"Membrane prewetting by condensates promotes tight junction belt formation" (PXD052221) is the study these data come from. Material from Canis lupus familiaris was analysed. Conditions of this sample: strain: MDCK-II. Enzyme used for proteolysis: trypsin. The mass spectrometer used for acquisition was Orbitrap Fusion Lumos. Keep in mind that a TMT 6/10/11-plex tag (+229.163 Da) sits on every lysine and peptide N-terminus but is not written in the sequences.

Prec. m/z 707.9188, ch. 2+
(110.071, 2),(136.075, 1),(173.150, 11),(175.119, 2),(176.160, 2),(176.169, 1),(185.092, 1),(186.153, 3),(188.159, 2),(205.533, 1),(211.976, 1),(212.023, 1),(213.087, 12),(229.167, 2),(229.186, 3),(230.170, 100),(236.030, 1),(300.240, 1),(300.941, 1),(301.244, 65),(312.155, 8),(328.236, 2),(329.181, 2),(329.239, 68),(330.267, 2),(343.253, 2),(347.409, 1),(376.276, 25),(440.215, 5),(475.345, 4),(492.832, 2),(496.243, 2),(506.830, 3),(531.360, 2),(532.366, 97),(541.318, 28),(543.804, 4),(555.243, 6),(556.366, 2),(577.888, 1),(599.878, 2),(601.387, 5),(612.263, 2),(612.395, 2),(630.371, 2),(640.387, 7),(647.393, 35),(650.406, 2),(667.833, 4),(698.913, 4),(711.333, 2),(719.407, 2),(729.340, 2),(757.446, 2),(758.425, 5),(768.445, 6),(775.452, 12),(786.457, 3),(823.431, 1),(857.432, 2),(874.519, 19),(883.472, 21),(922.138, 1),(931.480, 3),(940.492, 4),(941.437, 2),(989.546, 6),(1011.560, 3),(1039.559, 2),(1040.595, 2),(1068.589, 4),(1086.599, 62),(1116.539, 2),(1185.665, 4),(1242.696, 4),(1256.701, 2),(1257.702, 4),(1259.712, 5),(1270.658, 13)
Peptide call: VPDVQDGVK
P(correct): 99%
Close rivals: nothing close
Modifications: only the fixed ones
Chemical formula: C57[13C]8H109N13[15N]2O19
Calculated mass: 1413.8233 Da
Error: -0.2 ppm
Explained intensity: 83%
Cleavages seen: 8 of 8
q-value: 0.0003
Protein's organism: Canis lupus
Residues whose order the peaks leave open: none
Labelled peaks: {"185.092": "internal-PD-28", "213.087": "internal-PD", "230.170": "intact tag", "301.244": "a1", "312.155": "internal-PDV", "329.239": "b1", "376.276": "y1", "440.215": "internal-PDVQ", "475.345": "y2", "532.366": "y3", "541.318": "b3", "543.804": "y8^2", "555.243": "internal-PDVQD", "612.263": "internal-PDVQDG", "612.395": "a4", "630.371": "y4-17", "640.387": "b4", "647.393": "y4", "698.913": "parent-18^2", "757.446": "y5-18", "758.425": "y5-17", "768.445": "b5", "775.452": "y5", "874.519": "y6", "883.472": "b6", "940.492": "b7", "989.546": "y7", "1039.559": "b8", "1068.589": "y8-18", "1086.599": "y8"}